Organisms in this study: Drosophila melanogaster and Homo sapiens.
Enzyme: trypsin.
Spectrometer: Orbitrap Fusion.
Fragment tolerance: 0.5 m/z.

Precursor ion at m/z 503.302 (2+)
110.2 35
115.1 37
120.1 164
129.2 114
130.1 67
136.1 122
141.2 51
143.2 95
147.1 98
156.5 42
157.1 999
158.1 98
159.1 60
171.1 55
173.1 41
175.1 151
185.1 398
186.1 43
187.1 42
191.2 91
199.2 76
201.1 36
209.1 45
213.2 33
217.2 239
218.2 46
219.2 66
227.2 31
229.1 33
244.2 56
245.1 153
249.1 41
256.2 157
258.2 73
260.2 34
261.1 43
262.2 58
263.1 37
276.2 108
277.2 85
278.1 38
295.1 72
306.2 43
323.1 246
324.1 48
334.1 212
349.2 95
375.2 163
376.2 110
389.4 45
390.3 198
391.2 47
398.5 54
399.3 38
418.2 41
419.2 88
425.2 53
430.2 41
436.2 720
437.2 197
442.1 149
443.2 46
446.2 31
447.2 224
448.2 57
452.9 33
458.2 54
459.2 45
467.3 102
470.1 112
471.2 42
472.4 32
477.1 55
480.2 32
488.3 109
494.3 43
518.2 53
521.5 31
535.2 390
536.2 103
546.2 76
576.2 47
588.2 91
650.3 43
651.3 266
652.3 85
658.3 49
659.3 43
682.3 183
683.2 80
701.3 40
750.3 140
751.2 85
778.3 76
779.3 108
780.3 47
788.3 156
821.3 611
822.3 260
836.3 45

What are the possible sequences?
AIAVYLVEK
Match probability: 0.99

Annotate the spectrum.
136.1  imm Y
147.1  y1
157.1  a2
185.1  b2
256.2  b3
276.2  y2
375.2  y3
488.3  y4
518.2  b5
651.3  y5
652.3  y5 isotope
750.3  y6
751.2  y6 isotope
821.3  y7
822.3  y7 isotope

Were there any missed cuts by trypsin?
Count: 0.

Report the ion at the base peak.
m/z 157.1 = a2; the first 2 residues (AI), charge 1+, minus CO.

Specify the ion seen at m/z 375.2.
At m/z 375.2 the ion is y3, which denotes the last 3 residues (VEK), charge 1+.

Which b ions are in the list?
b2, b3 and b5.